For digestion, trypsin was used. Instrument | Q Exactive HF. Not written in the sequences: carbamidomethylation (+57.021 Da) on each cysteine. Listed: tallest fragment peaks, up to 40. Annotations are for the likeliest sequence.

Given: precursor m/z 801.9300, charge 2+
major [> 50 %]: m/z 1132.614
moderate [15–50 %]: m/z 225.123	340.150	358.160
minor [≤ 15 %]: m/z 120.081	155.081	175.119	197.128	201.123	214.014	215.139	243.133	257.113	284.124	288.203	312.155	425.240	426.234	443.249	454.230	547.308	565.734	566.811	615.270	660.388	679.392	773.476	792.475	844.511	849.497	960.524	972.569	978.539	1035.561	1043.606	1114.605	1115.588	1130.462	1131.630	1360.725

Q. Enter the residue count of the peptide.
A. Number of residues: 14.

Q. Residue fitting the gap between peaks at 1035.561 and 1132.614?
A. The gap comes to 97.053. The residue that fits is proline (P), residue mass 97.053.

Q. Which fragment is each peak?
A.
y10 1132.614
b3-H2O 340.150
b3 358.160
b2-H2O 225.123
y5 679.392
y10(2+) 566.811
y9 1035.561
a2 215.139
y8 978.539
y7 849.497
y1 175.119
b2 243.133
y12 1360.725
PGQ[Deamidated]GL internal 454.230
PG internal 155.081
y6 792.475
y10-NH3 1115.588
immonium F 120.081
y2 288.203
PGQ[Deamidated] internal 284.124

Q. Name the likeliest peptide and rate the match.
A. EIDIPGQ[Deamidated]GLPFFLR, probability 99%

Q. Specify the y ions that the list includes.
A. y1, y2, y5, y6, y7, y8, y9, y10 and y12.

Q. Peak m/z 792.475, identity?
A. m/z 792.475 is y6: the last 6 residues (LPFFLR), charge 1+.

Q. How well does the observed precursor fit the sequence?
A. The theoretical m/z is 801.9299, which gives an error of +0.1 ppm.